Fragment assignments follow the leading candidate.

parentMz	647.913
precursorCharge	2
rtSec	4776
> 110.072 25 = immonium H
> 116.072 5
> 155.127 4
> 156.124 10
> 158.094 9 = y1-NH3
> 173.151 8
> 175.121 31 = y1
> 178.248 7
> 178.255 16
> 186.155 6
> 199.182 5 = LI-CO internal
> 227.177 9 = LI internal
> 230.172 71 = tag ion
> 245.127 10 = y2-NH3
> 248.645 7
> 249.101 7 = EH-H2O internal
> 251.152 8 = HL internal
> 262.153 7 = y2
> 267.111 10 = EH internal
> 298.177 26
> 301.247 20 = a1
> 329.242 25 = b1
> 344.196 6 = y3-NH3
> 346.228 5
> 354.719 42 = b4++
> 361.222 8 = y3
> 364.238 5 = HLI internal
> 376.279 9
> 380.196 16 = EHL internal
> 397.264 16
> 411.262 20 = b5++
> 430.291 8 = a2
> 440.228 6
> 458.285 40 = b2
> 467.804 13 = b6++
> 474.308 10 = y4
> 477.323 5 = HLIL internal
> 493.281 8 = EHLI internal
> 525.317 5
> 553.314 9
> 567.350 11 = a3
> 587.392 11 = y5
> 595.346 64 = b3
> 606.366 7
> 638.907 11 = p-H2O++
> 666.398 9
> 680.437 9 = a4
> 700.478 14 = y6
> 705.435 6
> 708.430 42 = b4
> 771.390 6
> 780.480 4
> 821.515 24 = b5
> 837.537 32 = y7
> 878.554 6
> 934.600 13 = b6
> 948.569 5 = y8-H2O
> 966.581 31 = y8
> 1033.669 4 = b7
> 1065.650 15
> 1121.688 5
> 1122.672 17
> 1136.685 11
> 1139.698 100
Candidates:
1. (tmt)-VEHLILVSR: 99%
Modified residues: a TMT 6/10/11-plex tag on the N-terminus
Chemical formula: C56[13C]4H104N15[15N]O15
Calculated monoisotopic mass: 1293.7972 Da
Intensity explained: 68%
Protein's organism: Desulfitobacterium hafniense
Precursor neutral mass: 1293.811 Da

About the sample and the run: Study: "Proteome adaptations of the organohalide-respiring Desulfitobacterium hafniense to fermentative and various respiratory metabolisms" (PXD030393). The sample was taken from Desulfitobacterium hafniense DCB-2. Sample conditions: strain: DCB-2; material: cells; extract: OFF-Gel peptide fraction; fraction: 09. The protein sample was treated with trypsin for digestion. Data were collected with HCD fragmentation on Orbitrap Fusion Lumos.